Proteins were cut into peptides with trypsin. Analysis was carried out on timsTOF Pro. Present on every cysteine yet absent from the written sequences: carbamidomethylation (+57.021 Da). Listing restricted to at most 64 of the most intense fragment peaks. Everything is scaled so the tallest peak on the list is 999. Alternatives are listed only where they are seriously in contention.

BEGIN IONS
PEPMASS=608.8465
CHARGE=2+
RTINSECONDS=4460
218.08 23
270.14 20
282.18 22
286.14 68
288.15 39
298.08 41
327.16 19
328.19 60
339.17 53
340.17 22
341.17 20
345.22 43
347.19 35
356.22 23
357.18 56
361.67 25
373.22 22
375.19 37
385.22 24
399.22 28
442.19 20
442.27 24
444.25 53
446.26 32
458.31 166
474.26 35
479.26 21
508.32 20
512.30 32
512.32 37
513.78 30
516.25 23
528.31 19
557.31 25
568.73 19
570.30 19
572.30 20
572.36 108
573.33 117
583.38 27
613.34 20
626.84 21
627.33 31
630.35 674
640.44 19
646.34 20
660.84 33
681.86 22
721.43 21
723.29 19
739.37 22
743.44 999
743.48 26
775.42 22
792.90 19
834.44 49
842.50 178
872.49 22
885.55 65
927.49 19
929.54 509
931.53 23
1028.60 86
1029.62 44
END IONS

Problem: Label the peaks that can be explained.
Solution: 270.14 b3-H2O, 286.14 internal IGD, 288.15 b3, 328.19 y3-NH3, 345.22 y3, 347.19 a4, 357.18 b4-H2O, 375.19 b4, 399.22 internal IGDI, 446.26 a5, 458.31 y4, 474.26 b5, 573.33 y5, 613.34 y6-NH3, 630.35 y6, 743.44 y7, 842.50 y8, 929.54 y9, 1028.60 y10

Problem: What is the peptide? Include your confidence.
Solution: STVSVIGDILGR [confident]